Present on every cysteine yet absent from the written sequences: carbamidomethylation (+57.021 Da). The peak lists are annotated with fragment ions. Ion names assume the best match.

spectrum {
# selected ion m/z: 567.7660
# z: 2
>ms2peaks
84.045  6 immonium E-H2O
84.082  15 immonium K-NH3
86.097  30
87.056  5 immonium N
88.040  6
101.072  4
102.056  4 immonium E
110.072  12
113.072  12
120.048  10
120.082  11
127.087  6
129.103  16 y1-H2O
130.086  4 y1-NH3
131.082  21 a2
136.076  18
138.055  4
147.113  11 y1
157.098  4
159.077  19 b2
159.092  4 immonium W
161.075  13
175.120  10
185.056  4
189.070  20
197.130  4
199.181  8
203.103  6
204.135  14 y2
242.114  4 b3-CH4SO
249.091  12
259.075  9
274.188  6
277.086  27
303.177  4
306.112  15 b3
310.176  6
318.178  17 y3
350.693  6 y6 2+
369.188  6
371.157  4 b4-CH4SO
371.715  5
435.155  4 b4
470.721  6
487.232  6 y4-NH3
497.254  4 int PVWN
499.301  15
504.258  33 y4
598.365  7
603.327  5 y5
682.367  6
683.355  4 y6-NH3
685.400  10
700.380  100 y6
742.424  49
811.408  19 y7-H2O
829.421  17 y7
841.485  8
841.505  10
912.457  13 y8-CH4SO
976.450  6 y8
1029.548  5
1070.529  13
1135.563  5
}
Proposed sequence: SAM[+15.9949]EPVWNGK
Match probability: 99%
Mods: oxidation on M3
Formula: C49H75N13O16S
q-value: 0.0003

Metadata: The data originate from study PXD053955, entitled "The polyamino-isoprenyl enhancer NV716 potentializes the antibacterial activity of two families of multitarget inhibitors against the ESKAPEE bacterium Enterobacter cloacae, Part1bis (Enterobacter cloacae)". The sample analysed here came from Enterobacter cloacae. Peptides were generated by digestion with trypsin. Data acquired on Q Exactive Plus. Peaks come from MaxQuant's processed lists, in which most multiply charged fragments are given as 1+.